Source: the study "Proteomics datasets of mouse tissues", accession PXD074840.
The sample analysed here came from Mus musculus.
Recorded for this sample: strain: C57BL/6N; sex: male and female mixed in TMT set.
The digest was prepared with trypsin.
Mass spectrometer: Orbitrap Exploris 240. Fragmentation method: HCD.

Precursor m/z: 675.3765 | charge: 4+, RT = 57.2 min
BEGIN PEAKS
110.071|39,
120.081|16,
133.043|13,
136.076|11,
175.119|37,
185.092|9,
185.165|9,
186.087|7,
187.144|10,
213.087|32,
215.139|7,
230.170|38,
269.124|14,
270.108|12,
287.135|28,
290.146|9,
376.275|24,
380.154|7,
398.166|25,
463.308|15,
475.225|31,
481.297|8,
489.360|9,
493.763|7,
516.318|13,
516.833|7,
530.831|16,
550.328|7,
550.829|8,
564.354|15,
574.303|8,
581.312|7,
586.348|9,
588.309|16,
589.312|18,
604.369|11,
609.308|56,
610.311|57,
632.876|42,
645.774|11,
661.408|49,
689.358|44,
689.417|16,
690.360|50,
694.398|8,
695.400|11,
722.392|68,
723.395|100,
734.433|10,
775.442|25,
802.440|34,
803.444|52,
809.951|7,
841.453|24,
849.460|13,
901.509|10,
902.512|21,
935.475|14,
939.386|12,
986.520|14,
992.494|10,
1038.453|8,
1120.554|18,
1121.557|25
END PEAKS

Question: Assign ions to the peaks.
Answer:
* 661.408 = y4
* 632.876 = b7^2
* 230.170 = tag ion
* 775.442 = b10^2
* 376.275 = y1
* 530.831 = b5^2
* 689.417 = b8^2
* 120.081 = imm F
* 564.354 = y3
* 463.308 = y2
* 133.043 = imm C(cam)
* 136.076 = imm Y
* 604.369 = b6^2
* 481.297 = b4^2

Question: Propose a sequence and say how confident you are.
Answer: (+229.16)-K(+229.16)YPNVFGIGDC(+57.02)TNLPTSK(+229.16)
Match probability: 0.99
Other possibilities: n/a
Probably mixed in: (+229.16)-SC(+57.02)GSSC(+57.02)AVHDLIFWR, 3+, precursor 675.33. Ions: y1 175.119, y5 734.433, y6 849.460, b7 939.386, y7 986.520, b8 1038.453